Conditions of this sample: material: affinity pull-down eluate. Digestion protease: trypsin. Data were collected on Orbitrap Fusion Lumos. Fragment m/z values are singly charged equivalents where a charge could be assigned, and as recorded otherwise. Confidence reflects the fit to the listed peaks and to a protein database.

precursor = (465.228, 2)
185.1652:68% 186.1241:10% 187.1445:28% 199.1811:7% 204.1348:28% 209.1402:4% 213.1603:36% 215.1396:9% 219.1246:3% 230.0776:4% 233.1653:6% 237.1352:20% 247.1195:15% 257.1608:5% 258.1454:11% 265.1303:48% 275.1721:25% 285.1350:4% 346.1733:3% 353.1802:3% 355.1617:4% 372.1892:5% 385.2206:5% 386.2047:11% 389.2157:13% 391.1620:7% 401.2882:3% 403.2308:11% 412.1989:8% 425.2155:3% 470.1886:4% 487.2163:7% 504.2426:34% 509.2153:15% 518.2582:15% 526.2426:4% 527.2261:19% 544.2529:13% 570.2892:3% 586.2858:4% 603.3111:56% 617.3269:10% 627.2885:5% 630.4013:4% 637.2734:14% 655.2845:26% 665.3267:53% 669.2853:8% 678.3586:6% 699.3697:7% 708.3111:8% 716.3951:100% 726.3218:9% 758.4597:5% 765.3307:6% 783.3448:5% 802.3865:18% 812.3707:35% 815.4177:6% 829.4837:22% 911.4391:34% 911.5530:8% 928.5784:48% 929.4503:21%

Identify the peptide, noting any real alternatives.
[Formyl]-VHFDQAGK
Reliability: 90%

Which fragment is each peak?
186.1241: y2-H2O, 204.1348: y2, 237.1352: a2, 247.1195: b2-H2O, 257.1608: y3-H2O, 258.1454: y3-NH3, 265.1303: b2, 275.1721: y3, 385.2206: y4-H2O, 386.2047: y4-NH3, 391.1620: FDQ internal, 403.2308: y4, 412.1989: b3, 509.2153: b4-H2O, 518.2582: y5, 527.2261: b4, 627.2885: a5, 637.2734: b5-H2O, 655.2845: b5, 665.3267: y6, 708.3111: b6-H2O, 726.3218: b6, 765.3307: b7-H2O, 783.3448: b7, 802.3865: y7, 929.4503: prec